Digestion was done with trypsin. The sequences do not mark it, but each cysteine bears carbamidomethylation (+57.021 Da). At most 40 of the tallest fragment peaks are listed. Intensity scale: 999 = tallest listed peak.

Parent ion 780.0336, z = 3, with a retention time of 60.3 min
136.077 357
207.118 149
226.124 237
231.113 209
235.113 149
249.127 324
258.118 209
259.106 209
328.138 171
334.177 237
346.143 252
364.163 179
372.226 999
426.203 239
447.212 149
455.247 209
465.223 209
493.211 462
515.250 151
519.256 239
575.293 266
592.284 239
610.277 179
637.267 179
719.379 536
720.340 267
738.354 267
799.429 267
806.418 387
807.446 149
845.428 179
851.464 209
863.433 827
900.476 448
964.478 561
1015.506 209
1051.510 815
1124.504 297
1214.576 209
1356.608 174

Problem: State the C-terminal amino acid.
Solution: Lysine [K].

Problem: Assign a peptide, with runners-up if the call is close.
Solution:
1. EFSFVQLSDAYSTGSSLM(ox)PQK (confidence 99%)

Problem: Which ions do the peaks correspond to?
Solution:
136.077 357 Imm-Y
207.118 149 unknown
226.124 237 unknown
231.113 209 unknown
235.113 149 unknown
249.127 324 a2
258.118 209 unknown
259.106 209 b2-H2O
328.138 171 unknown
334.177 237 int. SFV
346.143 252 b3-H2O
364.163 179 unknown
372.226 999 y3
426.203 239 unknown
447.212 149 unknown
455.247 209 unknown
465.223 209 unknown
493.211 462 b4-H2O
515.250 151 unknown
519.256 239 y4
575.293 266 unknown
592.284 239 b5-H2O
610.277 179 b5
637.267 179 unknown
719.379 536 y6
720.340 267 b6-H2O
738.354 267 b6
799.429 267 y8-CH4SO
806.418 387 y7
807.446 149 unknown
845.428 179 y8-H2O
851.464 209 unknown
863.433 827 y8
900.476 448 y9-CH4SO
964.478 561 y9
1015.506 209 unknown
1051.510 815 y10
1124.504 297 unknown
1214.576 209 y11
1356.608 174 b12-H2O

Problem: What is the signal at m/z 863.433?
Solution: m/z 863.433 is labelled y8, which refers to the last 8 residues (GSSLMPQK), charge 1+.

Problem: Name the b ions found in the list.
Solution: b5 and b6.

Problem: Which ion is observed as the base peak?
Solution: m/z 372.226 represents y3, namely the last 3 residues (PQK), charge 1+.

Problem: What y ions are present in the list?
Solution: y3, y4, y6, y7, y8, y9, y10 and y11.